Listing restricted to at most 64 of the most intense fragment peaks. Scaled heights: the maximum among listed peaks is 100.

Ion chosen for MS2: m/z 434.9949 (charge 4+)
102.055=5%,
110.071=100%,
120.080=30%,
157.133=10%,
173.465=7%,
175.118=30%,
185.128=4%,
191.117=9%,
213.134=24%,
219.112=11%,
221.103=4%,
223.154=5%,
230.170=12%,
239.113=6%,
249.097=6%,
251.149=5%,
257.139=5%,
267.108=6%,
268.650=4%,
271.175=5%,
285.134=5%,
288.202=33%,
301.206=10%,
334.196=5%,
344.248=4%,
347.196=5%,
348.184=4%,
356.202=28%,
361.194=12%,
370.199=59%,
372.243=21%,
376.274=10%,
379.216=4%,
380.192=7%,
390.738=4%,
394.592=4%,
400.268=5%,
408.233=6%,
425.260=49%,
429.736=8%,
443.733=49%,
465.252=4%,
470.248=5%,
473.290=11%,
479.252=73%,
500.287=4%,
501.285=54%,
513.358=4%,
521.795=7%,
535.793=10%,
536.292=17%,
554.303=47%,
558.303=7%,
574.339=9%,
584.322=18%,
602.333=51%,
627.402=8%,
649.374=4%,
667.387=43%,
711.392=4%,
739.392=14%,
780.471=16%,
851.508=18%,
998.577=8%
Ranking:
#1 (tmt)-AAETHFAILEHIR (0.99)
Chemical formula: C76[13C]4H126N21[15N]O21 | Theoretical neutral mass: 1735.9572 Da | Precursor mass error: -3.9 ppm | Intensity explained: 90% | Bonds covered: 12 of 12 | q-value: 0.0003 | From protein: Uncharacterized protein (CTHT_0040070, G0S8R5) | Residues: 493-505 | Observed mass: 1735.950 Da | Order not fixed by the main ion series: none
Ions assigned:
102.055=5% = immonium E,
110.071=100% = immonium H,
120.080=30% = immonium F,
157.133=10% = internal-AI-CO,
173.465=7% = ?,
175.118=30% = y1,
185.128=4% = internal-AI,
191.117=9% = internal-FA-CO,
213.134=24% = y3²⁺,
219.112=11% = internal-FA,
221.103=4% = internal-TH-H2O,
223.154=5% = internal-HI-CO,
230.170=12% = tag ion,
239.113=6% = internal-TH,
249.097=6% = internal-EH-H2O,
251.149=5% = internal-HI,
257.139=5% = internal-HF-CO,
267.108=6% = internal-EH,
268.650=4% = y4-H2O²⁺,
271.175=5% = y2-NH3,
285.134=5% = internal-HF,
288.202=33% = y2,
301.206=10% = b1,
334.196=5% = y5²⁺,
344.248=4% = a2,
347.196=5% = ?,
348.184=4% = ?,
356.202=28% = ?,
361.194=12% = b5-H2O²⁺,
370.199=59% = b5²⁺,
372.243=21% = b2,
376.274=10% = ?,
379.216=4% = y9³⁺,
380.192=7% = internal-LEH,
390.738=4% = y6²⁺,
394.592=4% = ?,
400.268=5% = ?,
408.233=6% = y3-NH3,
425.260=49% = y3,
429.736=8% = ?,
443.733=49% = b6²⁺,
465.252=4% = ?,
470.248=5% = b7-H2O²⁺,
473.290=11% = a3,
479.252=73% = b7²⁺,
500.287=4% = ?,
501.285=54% = b3,
513.358=4% = ?,
521.795=7% = ?,
535.793=10% = b8²⁺,
536.292=17% = y4-H2O,
554.303=47% = y4,
558.303=7% = ?,
574.339=9% = a4,
584.322=18% = b4-H2O,
602.333=51% = b4,
627.402=8% = ?,
649.374=4% = y5-H2O,
667.387=43% = y5,
711.392=4% = a5,
739.392=14% = b5,
780.471=16% = y6,
851.508=18% = y7,
998.577=8% = y8

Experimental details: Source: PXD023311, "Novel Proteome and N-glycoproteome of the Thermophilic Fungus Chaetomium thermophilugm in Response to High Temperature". This one is from Thermochaetoides thermophila. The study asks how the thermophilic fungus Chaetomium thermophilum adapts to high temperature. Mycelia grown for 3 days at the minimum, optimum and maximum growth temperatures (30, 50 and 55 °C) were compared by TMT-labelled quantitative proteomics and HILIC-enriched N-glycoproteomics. Proteolysis was carried out with trypsin. The instrument was Q Exactive Plus, and the fragmentation method was HCD.